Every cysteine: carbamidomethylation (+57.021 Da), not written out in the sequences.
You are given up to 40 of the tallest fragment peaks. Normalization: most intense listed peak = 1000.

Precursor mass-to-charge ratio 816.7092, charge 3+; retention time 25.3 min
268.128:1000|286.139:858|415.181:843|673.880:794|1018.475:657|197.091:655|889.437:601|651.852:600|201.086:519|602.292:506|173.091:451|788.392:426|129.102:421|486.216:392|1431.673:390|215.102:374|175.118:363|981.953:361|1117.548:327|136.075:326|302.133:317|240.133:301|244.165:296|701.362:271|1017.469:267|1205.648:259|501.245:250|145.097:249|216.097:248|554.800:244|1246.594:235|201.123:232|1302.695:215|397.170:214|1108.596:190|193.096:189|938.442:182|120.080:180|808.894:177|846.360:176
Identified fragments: y1 +R (175.118), y3 +YY (501.245), y4 +T (602.292), y5 +V (701.362), y6 +S (788.392), y7 +T (889.437), y8 +E (1018.475), y9 +V (1117.548), y10 +E (1246.594), y12 +GQ (1431.673), y14(2+) +GK (808.894), y17(2+) +GSD (938.442), y18(2+) +S (981.953), b2 +(+42.01)-AT (215.102), b3 +A (286.139), b4 +E (415.181), b5 +A (486.216), b2-H2O (197.091), b3-H2O (268.128), b4-H2O (397.170), int. TA-CO (145.097), int. TA (173.091), int. AE (201.086), int. VT (201.123), int. ASG (216.097), int. TAE (302.133), Imm-Y (136.075)
Possible peptides:
1. (+42.01)-ATAEASGSDGKGQEVETSVTYYR (0.99)
Mods: acetylation on the N-terminus | Formula: C102H158N28O42 | Calculated monoisotopic mass: 2447.1088 Da | Bond coverage: 16 of 22 | Protein's organism: Homo sapiens | Neutral mass: 2447.106 Da

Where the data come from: Material from Homo sapiens was analysed. Sample details: material: primary proximal tubular epithelial cells; method: SILAC spike-in (heavy reference), Q Exactive. Fragment ions were generated by HCD.